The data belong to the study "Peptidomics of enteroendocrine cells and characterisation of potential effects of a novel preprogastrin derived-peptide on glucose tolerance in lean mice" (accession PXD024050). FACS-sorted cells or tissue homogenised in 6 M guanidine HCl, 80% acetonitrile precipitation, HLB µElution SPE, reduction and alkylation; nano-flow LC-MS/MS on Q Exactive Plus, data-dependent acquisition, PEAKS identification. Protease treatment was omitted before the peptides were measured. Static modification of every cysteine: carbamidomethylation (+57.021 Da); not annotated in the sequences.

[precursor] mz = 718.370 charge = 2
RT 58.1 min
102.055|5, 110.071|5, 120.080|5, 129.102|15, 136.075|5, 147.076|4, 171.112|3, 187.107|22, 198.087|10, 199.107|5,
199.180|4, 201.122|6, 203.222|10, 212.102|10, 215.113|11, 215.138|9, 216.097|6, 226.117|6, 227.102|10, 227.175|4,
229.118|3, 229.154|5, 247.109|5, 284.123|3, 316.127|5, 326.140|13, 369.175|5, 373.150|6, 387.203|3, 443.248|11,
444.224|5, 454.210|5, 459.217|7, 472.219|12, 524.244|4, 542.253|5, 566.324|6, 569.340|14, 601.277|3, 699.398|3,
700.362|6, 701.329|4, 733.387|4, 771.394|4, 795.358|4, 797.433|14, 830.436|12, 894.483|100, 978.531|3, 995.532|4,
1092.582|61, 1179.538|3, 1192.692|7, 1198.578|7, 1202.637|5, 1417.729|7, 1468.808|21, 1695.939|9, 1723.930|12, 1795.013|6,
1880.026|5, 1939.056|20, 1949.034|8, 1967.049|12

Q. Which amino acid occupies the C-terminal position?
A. Valine, written V.

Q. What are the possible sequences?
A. GGTQPTPPMPTRPV
Confidence: 99%

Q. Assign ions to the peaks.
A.
m/z 215.138: y(2)+
m/z 569.340: y(5)+
m/z 797.433: y(7)+
m/z 894.483: y(8)+
m/z 995.532: y(9)+
m/z 1092.582: y(10)+
m/z 216.097: b(3)+
m/z 542.253: b(6)+
m/z 1202.637: y(11)-H2O+
m/z 198.087: b(3)-H2O+
m/z 326.140: b(4)-H2O+
m/z 524.244: b(6)-H2O+

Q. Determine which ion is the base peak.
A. m/z 894.483 = y(8)+; the last 8 residues (PPMPTRPV), charge 1+.

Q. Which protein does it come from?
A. Plakophilin-3 (Pkp3, Q9QY23), residues 149 to 162.